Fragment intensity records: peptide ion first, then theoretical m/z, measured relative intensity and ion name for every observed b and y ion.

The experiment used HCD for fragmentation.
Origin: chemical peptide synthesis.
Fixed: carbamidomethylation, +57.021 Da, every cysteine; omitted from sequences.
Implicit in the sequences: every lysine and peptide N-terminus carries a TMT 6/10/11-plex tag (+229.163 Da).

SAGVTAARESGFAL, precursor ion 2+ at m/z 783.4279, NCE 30
* 132.102, 44 (y1)
* 203.139, 155 (y2)
* 317.202, 488 (b1)
* 350.207, 44 (y3)
* 388.239, 389 (b2)
* 445.261, 233 (b3)
* 472.280, 278 (b8++)
* 494.261, 22 (y5)
* 536.801, 266 (b9++)
* 544.329, 455 (b4)
* 580.317, 133 (b10++)
* 608.828, 111 (b11++)
* 623.304, 22 (y6)
* 645.377, 222 (b5)
* 682.362, 633 (b12++)
* 716.414, 244 (b6)
* 717.881, 999 (b13++)
* 779.405, 78 (y7)
* 787.451, 244 (b7)
* 850.442, 78 (y8)
* 921.479, 111 (y9)
* 943.552, 22 (b8)
* 1022.527, 278 (y10)
* 1121.595, 67 (y11)
* 1178.616, 244 (y12)
* 1249.654, 244 (y13)
* 1363.717, 22 (b12)

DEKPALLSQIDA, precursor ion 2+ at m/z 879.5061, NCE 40
* 205.082, 70 (y2)
* 318.166, 20 (y3)
* 345.197, 170 (b1)
* 474.240, 140 (b2)
* 556.839, 999 (b6++)
* 613.381, 709 (b7++)
* 642.890, 100 (y10++)
* 656.897, 519 (b8++)
* 720.927, 410 (b9++)
* 777.469, 30 (b10++)
* 831.498, 190 (b3)
* 834.982, 90 (b11++)
* 928.550, 30 (b4)
* 999.588, 100 (b5)
* 1112.672, 100 (b6)
* 1225.756, 40 (b7)
* 1312.788, 30 (b8)

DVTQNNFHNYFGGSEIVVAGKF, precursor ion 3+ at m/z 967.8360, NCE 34
* 345.197, 190 (b1)
* 444.266, 150 (b2)
* 523.344, 110 (y2)
* 545.313, 140 (b3)
* 580.366, 430 (y3)
* 593.296, 500 (b8++)
* 650.318, 999 (b9++)
* 651.403, 569 (y4)
* 673.372, 170 (b4)
* 731.849, 370 (b10++)
* 750.471, 450 (y5)
* 787.415, 180 (b5)
* 805.383, 110 (b11++)
* 833.894, 70 (b12++)
* 849.540, 320 (y6)
* 862.405, 50 (b13++)
* 901.458, 430 (b6)
* 905.921, 40 (b14++)
* 927.491, 20 (y15++)
* 970.442, 170 (b15++)
* 1026.984, 70 (b16++)
* 1048.526, 460 (b7)
* 1076.518, 40 (b17++)
* 1091.666, 50 (y8)
* 1126.053, 10 (b18++)
* 1178.698, 50 (y9)
* 1185.585, 60 (b8)
* 1235.720, 70 (y10)
* 1292.741, 180 (y11)
* 1299.628, 30 (b9)
* 1439.810, 110 (y12)
* 1602.873, 50 (y13)
* 1716.916, 30 (y14)